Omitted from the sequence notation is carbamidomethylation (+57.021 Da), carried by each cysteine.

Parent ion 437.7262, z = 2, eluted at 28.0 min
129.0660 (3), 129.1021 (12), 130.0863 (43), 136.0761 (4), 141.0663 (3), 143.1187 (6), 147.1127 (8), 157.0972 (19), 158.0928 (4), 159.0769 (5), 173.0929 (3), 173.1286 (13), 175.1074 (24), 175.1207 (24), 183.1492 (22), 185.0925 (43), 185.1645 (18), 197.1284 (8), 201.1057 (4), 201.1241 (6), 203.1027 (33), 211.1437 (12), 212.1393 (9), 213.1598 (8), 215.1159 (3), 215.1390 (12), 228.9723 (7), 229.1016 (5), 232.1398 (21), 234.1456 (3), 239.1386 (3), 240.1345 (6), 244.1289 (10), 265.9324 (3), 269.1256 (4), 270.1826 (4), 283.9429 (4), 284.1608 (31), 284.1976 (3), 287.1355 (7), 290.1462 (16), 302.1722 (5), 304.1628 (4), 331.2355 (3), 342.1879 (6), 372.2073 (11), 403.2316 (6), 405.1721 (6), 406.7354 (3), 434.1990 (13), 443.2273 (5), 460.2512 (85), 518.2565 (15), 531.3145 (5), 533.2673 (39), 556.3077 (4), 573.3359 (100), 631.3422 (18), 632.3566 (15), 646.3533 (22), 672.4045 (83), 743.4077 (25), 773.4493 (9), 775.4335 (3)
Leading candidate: MPIVSDGR
How sure: 99%
Theoretical neutral mass: 873.4378 Da; Mass error: +0.0 ppm; Intensity explained: 18%; Cleavages seen: 6 of 7; Residues the ladder does not order: S5-D6
Identified fragments:
- y1-NH3, 158.0928
- y1, 175.1207
- a2, 201.1057
- y2-NH3, 215.1159
- b2, 229.1016
- y2, 232.1398
- b3, 342.1879
- y7++, 372.2073
- y4, 434.1990
- y5, 533.2673
- y6, 646.3533
- y7, 743.4077
Likely also present: TTVLGVER, 2+, precursor 437.75. Ions: b2 203.1027, b3 302.1722, y2 304.1628, y3 403.2316, y4 460.2512, y5 573.3359, y6 672.4045, y7 773.4493

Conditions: Recorded for this sample: organism: Metallosphaera javensis; material: whole cells; treatment: none (host monoculture). Digestion of the proteins employed trypsin. Instrument: Orbitrap Exploris 480; fragmentation: HCD.